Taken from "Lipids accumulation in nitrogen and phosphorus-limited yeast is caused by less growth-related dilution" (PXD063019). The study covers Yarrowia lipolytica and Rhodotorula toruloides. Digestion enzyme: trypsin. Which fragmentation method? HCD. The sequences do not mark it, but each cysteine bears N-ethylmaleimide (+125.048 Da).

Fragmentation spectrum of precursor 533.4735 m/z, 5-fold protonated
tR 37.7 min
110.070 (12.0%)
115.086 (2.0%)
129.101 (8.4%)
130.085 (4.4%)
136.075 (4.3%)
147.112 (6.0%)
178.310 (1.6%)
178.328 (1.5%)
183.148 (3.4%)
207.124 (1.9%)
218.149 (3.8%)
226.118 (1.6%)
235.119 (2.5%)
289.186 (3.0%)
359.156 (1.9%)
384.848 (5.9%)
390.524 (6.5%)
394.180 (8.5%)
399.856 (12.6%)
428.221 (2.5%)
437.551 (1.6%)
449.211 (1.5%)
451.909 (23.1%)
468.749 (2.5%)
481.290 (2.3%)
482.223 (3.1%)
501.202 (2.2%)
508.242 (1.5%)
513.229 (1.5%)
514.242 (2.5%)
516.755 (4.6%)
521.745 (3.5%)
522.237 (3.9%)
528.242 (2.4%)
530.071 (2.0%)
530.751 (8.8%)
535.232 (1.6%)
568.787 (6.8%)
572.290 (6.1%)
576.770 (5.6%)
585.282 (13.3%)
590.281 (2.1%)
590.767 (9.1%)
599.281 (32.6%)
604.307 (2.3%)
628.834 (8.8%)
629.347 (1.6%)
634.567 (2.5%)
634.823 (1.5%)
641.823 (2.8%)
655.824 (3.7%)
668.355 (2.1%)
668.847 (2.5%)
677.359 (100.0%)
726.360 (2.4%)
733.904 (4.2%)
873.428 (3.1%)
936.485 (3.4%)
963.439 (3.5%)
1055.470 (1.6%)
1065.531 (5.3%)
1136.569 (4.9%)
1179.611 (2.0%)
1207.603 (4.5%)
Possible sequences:
- KDDKPESYPHIPLNRPGTAEEAAK | 0.99
Monoisotopic mass: 2662.3351 Da; Precursor mass error: -1.5 ppm; Share of listed intensity explained: 72%; Backbone bonds with an ion: 11 of 23; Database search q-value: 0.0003; Neutral mass: 2662.331 Da; Residues whose order the peaks leave open: K1-D3, K4-Y8, N14-R15, P16-E21
Peak labels: 147.112 [y1 +K], 218.149 [y2 +A], 289.186 [y3 +A], 873.428 [y9], 572.290 [y11^2 +NR], 628.834 [y12^2 +L], 677.359 [y13^2 +P], 451.909 [y13^3], 733.904 [y14^2 +I], 359.156 [b3 +KDD], 963.439 [b8], 482.223 [b8^2], 530.751 [b9^2 +P], 599.281 [b10^2 +H], 399.856 [b10^3], 655.824 [b11^2 +I], 437.551 [b11^3], 129.101 [y1-H2O], 130.085 [y1-NH3], 668.355 [y13-H2O^2], 668.847 [y13-NH3^2], 226.118 [b2-H2O], 521.745 [b9-H2O^2], 522.237 [b9-NH3^2], 590.281 [b10-H2O^2], 590.767 [b10-NH3^2], 530.071 [precursor-NH3^5], 207.124 [int(PH-CO)], 235.119 [int(PH)], 481.290 [int(PLNR)], 110.070 [H immonium], 136.075 [Y immonium]